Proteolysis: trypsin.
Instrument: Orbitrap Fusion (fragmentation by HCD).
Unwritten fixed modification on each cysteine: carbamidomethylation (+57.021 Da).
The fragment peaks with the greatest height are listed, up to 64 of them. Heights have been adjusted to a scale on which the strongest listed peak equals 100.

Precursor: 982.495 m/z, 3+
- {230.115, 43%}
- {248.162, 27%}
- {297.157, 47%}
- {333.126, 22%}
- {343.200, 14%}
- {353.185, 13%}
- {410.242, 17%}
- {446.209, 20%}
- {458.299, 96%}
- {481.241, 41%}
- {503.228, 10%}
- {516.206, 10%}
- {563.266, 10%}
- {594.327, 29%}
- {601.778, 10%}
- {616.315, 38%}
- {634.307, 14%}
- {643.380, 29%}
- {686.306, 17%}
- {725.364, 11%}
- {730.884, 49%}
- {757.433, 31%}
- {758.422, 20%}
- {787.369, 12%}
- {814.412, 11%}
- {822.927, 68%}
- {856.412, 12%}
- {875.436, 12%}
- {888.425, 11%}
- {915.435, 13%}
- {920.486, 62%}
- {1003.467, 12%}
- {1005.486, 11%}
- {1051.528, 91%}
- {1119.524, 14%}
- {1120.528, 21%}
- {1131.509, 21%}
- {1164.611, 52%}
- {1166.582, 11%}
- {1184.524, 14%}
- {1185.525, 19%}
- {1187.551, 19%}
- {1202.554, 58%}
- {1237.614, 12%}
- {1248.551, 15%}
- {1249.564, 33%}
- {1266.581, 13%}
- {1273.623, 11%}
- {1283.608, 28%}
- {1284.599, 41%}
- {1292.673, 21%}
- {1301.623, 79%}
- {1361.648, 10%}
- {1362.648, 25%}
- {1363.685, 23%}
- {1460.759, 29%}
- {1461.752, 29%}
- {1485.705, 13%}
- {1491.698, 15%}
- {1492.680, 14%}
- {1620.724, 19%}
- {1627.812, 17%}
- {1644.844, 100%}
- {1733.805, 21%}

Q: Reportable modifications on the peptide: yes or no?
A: Modified: yes (oxidation on M1).

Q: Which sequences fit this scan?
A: {"M(+15.99)GQLGLGNQTDAVPSPAQIMYNGQPITK": 0.99}

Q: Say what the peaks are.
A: y2 at 248.162, PAQ internal at 297.157, b3 at 333.126, PSPA internal at 353.185, PAQI internal at 410.242, b4 at 446.209, y4 at 458.299, PSPAQ internal at 481.241, b5 at 503.228, PSPAQI internal at 594.327, b6 at 616.315, y6 at 643.380, y13++ at 730.884, y15-NH3++ at 814.412, y15++ at 822.927, b9 at 915.435, y8 at 920.486, y9 at 1051.528, b11 at 1131.509, y10 at 1164.611, b12-NH3 at 1185.525, b12 at 1202.554, b13-CH4SO at 1237.614, a13 at 1273.623, b13-H2O at 1283.608, b13-NH3 at 1284.599, y11 at 1292.673, b13 at 1301.623, y13 at 1460.759, y13 M+1 at 1461.752, b15 at 1485.705, y15-NH3 at 1627.812, y15 at 1644.844
Another precursor seems to contribute: TQLEELEDELQATEDAK (2+, m/z 981.47): b2 at 230.115, b3 at 343.200, y5 at 563.266, y6 at 634.307, y10 at 1119.524, y12 at 1361.648